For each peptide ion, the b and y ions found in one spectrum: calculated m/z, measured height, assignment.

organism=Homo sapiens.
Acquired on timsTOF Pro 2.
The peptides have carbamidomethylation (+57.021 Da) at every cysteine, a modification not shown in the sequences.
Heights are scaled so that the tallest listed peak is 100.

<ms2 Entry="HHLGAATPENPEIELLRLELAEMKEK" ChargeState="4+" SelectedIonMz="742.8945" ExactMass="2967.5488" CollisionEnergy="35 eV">
<m_z>275.125 388.209 404.250 457.728 514.749 516.268 535.291 587.305 623.845 627.797 680.387 684.339 688.353 735.371 801.450 848.455 857.992 914.448 922.514 971.040 977.497 1028.061 1028.491 1092.583 1141.109 1283.160</m_z>
<RelativeIntensity>55 100 66 83 95 77 31 90 90 82 73 75 44 55 63 52 74 33 72 62 21 95 38 48 19 43</RelativeIntensity>
<annotation>"b2" "b3" "y3" "b9++" "b10++" "b5" "y4" "b6" "y10++" "b12++" "y11++" "b13++" "b7" "y6" "y13++" "y7" "y14++" "b9" "y15++" "y16++" "y8" "y17++" "b10" "y18++" "y19++" "b23++"</annotation>
</ms2>

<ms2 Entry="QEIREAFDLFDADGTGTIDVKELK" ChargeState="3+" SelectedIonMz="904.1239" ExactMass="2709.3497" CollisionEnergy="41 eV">
<m_z>517.334 552.319 580.830 616.403 673.862 682.828 727.373 731.430 804.909 844.514 874.442 945.562 989.469 990.471 992.499 1002.583 1097.519 1103.631 1226.087 1249.621 1346.716 1435.685 1550.712</m_z>
<RelativeIntensity>28 75 77 100 91 79 55 90 59 68 35 65 34 24 31 46 23 43 41 34 48 74 39</RelativeIntensity>
<annotation>"y4" "y10++" "y11++" "y5" "y13++" "b11++" "b6" "y6" "y15++" "y7" "b7" "y8" "b8" "b18++" "y18++" "y9" "b20++" "y10" "b22++" "b10" "y13" "b12" "b13"</annotation>
</ms2>

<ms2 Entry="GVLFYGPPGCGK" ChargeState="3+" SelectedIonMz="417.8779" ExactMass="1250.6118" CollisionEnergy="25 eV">
<m_z>308.150 418.192 421.186 518.239 615.292 672.313 1095.529</m_z>
<RelativeIntensity>100 92 54 43 62 37 5</RelativeIntensity>
<annotation>"y6++" "y8++" "y4" "y5" "y6" "y7" "y10"</annotation>
</ms2>

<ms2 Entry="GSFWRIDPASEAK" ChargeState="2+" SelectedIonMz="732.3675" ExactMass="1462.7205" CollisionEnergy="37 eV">
<m_z>434.225 505.262 602.314 634.310 862.421 959.473 986.527 1030.510 1246.585 1317.622</m_z>
<RelativeIntensity>100 8 99 7 30 50 31 54 44 22</RelativeIntensity>
<annotation>"y4" "y5" "y6" "b5" "b7" "b8" "y9" "b9" "b11" "b12"</annotation>
</ms2>

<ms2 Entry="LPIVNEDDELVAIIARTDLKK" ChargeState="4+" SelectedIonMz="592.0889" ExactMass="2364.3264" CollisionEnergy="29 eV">
<m_z>388.292 472.798 529.340 564.859 614.393 670.935 896.436 944.589 1025.479 1138.563</m_z>
<RelativeIntensity>38 62 24 81 100 30 46 24 39 14</RelativeIntensity>
<annotation>"y3" "y8++" "y9++" "y10++" "y11++" "y12++" "b8" "y8" "b9" "b10"</annotation>
</ms2>

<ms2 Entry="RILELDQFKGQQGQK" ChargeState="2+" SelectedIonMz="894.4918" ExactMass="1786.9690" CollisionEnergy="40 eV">
<m_z>460.251 512.319 588.310 625.403 645.331 740.430 920.495 1015.557 1048.553 1328.732</m_z>
<RelativeIntensity>52 60 63 73 50 100 37 49 49 59</RelativeIntensity>
<annotation>"y4" "b4" "y5" "b5" "y6" "b6" "y8" "b8" "y9" "b11"</annotation>
</ms2>